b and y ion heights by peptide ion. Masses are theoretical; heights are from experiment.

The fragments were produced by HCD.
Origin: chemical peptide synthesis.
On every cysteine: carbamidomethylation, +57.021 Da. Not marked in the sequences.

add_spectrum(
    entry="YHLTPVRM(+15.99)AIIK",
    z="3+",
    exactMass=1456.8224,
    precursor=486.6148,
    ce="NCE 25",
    ions=[
    (147.113, 9, "y1"),
    (260.197, 5, "y2"),
    (301.130, 42, "b2"),
    (414.214, 6, "b3"),
    (472.292, 8, "y8²⁺"),
    (522.815, 15, "y9²⁺"),
    (543.282, 13, "b9²⁺"),
    (579.357, 100, "y10²⁺"),
    (599.824, 18, "b10²⁺"),
    (647.887, 12, "y11²⁺"),
    (656.366, 7, "b11²⁺"),
    (943.576, 1, "y8"),
    (1198.640, 1, "b10")
]
)

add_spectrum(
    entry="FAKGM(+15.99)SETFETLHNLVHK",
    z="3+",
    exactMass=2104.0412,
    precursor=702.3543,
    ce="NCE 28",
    ions=[
    (147.113, 57, "y1"),
    (219.113, 10, "b2"),
    (284.172, 46, "y2"),
    (374.217, 24, "y6²⁺"),
    (383.240, 8, "y3"),
    (481.283, 10, "y8²⁺"),
    (496.324, 7, "y4"),
    (545.804, 10, "y9²⁺"),
    (572.753, 11, "b10²⁺"),
    (610.367, 24, "y5"),
    (638.297, 11, "b6"),
    (747.426, 52, "y6"),
    (777.899, 13, "y13²⁺"),
    (861.911, 23, "b15²⁺"),
    (868.387, 9, "b8"),
    (879.928, 100, "y15²⁺"),
    (911.446, 50, "b16²⁺"),
    (943.975, 28, "y16²⁺"),
    (961.558, 15, "y8"),
    (979.975, 33, "b17²⁺")
]
)

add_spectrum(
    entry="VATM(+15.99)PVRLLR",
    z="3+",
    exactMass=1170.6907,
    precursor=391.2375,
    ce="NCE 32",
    ions=[
    (171.113, 35, "b2"),
    (175.119, 83, "y1"),
    (272.160, 2, "b3"),
    (279.198, 2, "y4²⁺"),
    (288.203, 6, "y2"),
    (377.258, 100, "y6²⁺"),
    (401.287, 12, "y3"),
    (450.776, 18, "y7²⁺"),
    (501.300, 89, "y8²⁺"),
    (536.818, 92, "y9²⁺"),
    (557.388, 1, "y4"),
    (753.509, 13, "y6")
]
)

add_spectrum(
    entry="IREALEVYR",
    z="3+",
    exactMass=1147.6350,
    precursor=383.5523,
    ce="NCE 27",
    ions=[
    (169.595, 1, "y2²⁺"),
    (175.119, 29, "y1"),
    (200.121, 2, "b3²⁺"),
    (219.129, 5, "y3²⁺"),
    (235.640, 6, "b4²⁺"),
    (270.192, 3, "b2"),
    (292.182, 1, "b5²⁺"),
    (338.182, 56, "y2"),
    (340.192, 1, "y5²⁺"),
    (356.703, 1, "b6²⁺"),
    (399.235, 17, "b3"),
    (437.251, 78, "y3"),
    (470.272, 100, "b4"),
    (518.283, 5, "y8²⁺"),
    (566.293, 69, "y4"),
    (583.356, 52, "b5"),
    (679.377, 3, "y5"),
    (712.399, 29, "b6"),
    (811.467, 1, "b7")
]
)

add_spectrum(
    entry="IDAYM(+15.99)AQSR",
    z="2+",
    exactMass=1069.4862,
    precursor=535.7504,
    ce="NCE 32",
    ions=[
    (175.119, 7, "y1"),
    (229.118, 100, "b2"),
    (262.151, 16, "y2"),
    (300.155, 40, "b3"),
    (304.645, 7, "y5²⁺"),
    (386.176, 22, "y6²⁺"),
    (390.210, 20, "y3"),
    (421.695, 8, "y7²⁺"),
    (461.247, 67, "y4"),
    (463.219, 3, "b4"),
    (479.208, 1, "y8²⁺"),
    (608.282, 73, "y5"),
    (610.254, 1, "b5"),
    (771.345, 38, "y6"),
    (809.350, 1, "b7"),
    (842.383, 53, "y7"),
    (957.409, 58, "y8")
]
)

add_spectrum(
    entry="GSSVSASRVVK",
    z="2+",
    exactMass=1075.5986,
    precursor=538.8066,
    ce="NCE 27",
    ions=[
    (145.061, 3, "b2"),
    (147.113, 23, "y1"),
    (232.093, 5, "b3"),
    (246.181, 5, "y2"),
    (331.161, 6, "b4"),
    (345.250, 1, "y3"),
    (366.685, 1, "b8²⁺"),
    (373.730, 6, "y7²⁺"),
    (416.220, 3, "b9²⁺"),
    (418.193, 1, "b5"),
    (423.264, 7, "y8²⁺"),
    (466.780, 22, "y9²⁺"),
    (501.351, 1, "y4"),
    (510.296, 4, "y10²⁺"),
    (588.383, 9, "y5"),
    (659.420, 16, "y6"),
    (732.363, 3, "b8"),
    (746.452, 100, "y7"),
    (831.432, 10, "b9"),
    (845.520, 8, "y8"),
    (930.500, 18, "b10"),
    (932.552, 4, "y9")
]
)

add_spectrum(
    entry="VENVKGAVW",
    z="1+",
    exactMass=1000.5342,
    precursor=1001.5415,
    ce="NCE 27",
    ions=[
    (229.118, 9, "b2"),
    (343.161, 68, "b3"),
    (442.230, 47, "b4"),
    (560.319, 40, "y5"),
    (570.325, 9, "b5"),
    (627.346, 23, "b6"),
    (659.388, 7, "y6"),
    (698.383, 70, "b7"),
    (773.430, 7, "y7"),
    (797.452, 100, "b8"),
    (902.473, 2, "y8")
]
)

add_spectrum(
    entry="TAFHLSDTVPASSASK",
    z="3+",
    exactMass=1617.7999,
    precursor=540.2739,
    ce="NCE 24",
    ions=[
    (147.113, 1, "y1"),
    (173.092, 1, "b2"),
    (234.145, 1, "y2"),
    (305.182, 1, "y3"),
    (324.172, 95, "y7²⁺"),
    (329.171, 1, "b6²⁺"),
    (373.706, 1, "y8²⁺"),
    (386.685, 1, "b7²⁺"),
    (392.214, 1, "y4"),
    (437.209, 9, "b8²⁺"),
    (457.219, 1, "b4"),
    (479.246, 5, "y5"),
    (486.743, 3, "b9²⁺"),
    (535.269, 1, "b10²⁺"),
    (550.283, 5, "y6"),
    (570.303, 3, "b5"),
    (647.336, 100, "y7"),
    (657.336, 1, "b6"),
    (723.865, 1, "y14²⁺"),
    (746.404, 1, "y8"),
    (759.383, 1, "y15²⁺"),
    (772.362, 4, "b7"),
    (847.452, 1, "y9"),
    (873.410, 34, "b8"),
    (962.479, 1, "y10"),
    (972.479, 12, "b9"),
    (1227.600, 1, "b12")
]
)

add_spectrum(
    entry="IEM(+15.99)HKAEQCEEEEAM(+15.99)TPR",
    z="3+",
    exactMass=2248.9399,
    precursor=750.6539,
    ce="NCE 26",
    ions=[
    (175.119, 4, "y1"),
    (243.134, 36, "b2"),
    (272.172, 35, "y2"),
    (296.150, 4, "y5²⁺"),
    (373.219, 32, "y3"),
    (390.169, 11, "b3"),
    (425.192, 4, "y7²⁺"),
    (428.205, 6, "b7²⁺"),
    (492.234, 15, "b8²⁺"),
    (520.255, 31, "y4"),
    (527.228, 8, "b4"),
    (572.250, 32, "b9²⁺"),
    (591.292, 67, "y5"),
    (634.250, 19, "y10²⁺"),
    (636.771, 66, "b10²⁺"),
    (655.323, 12, "b5"),
    (698.279, 13, "y11²⁺"),
    (701.292, 81, "b11²⁺"),
    (720.334, 98, "y6"),
    (726.360, 13, "b6"),
    (765.814, 55, "b12²⁺"),
    (798.319, 9, "y13²⁺"),
    (830.335, 45, "b13²⁺"),
    (849.377, 100, "y7"),
    (855.403, 17, "b7"),
    (862.367, 23, "y14²⁺"),
    (865.853, 18, "b14²⁺"),
    (930.896, 37, "y15²⁺"),
    (939.371, 10, "b15²⁺"),
    (978.420, 82, "y8"),
    (983.461, 19, "b8"),
    (989.895, 10, "b16²⁺"),
    (1004.414, 39, "y16²⁺"),
    (1068.935, 15, "y17²⁺"),
    (1107.462, 41, "y9"),
    (1143.492, 6, "b9"),
    (1267.493, 21, "y10"),
    (1272.535, 7, "b10"),
    (1395.552, 3, "y11"),
    (1401.577, 4, "b11"),
    (1595.631, 3, "y13"),
    (1723.726, 3, "y14")
]
)